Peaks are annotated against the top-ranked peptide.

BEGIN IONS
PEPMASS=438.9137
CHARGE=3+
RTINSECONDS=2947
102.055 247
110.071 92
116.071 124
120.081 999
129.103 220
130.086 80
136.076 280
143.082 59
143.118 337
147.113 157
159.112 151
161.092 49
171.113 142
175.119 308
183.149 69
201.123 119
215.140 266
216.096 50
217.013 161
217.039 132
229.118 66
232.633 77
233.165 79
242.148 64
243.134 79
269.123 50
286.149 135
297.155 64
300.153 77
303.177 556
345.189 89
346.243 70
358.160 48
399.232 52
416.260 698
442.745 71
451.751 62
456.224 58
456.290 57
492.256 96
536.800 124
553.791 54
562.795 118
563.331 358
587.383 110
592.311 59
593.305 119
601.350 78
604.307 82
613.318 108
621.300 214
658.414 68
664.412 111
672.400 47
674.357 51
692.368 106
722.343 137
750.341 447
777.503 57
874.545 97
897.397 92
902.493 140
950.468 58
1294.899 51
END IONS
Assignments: 147.113 [y1], 346.243 [y3], 587.383 [y5], 658.414 [y6], 902.493 [y8], 451.751 [y8^2+], 536.800 [y10^2+], 243.134 [b2], 300.153 [b3], 129.103 [y1-H2O], 130.086 [y1-NH3], 201.123 [y2-NH3], 456.290 [y4-H2O], 442.745 [y8-H2O^2+], 592.311 [y11-H2O^2+], 215.140 [a2], 102.055 [immonium E]
Sequences that fit:
1. LEGLEDALQKAK	0.99
Modifications: none; Chemical formula: C57H99N15O20; Intensity explained: 21%; Bonds covered: 7 of 11; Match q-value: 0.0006
Probably mixed in: STRFEEFLQR [z=3] - 175.119 [y1], 303.177 [y2], 345.189 [b3], 416.260 [y3], 492.256 [b4], 563.331 [y4], 621.300 [b5], 692.368 [y5], 750.341 [b6]

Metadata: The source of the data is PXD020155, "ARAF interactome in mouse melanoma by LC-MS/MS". Derived from Mus musculus. Sample conditions: strain: NRAS-mutated mouse melanoma cells; material: cultured melanoma cells; medium: HAM F-12 with 10% fetal bovine serum; extract: anti-ARAF immunoprecipitation, on-bead tryptic digest. Peptides were generated by digestion with trypsin. Tandem mass spectra were obtained on Q Exactive HF-X by means of HCD fragmentation.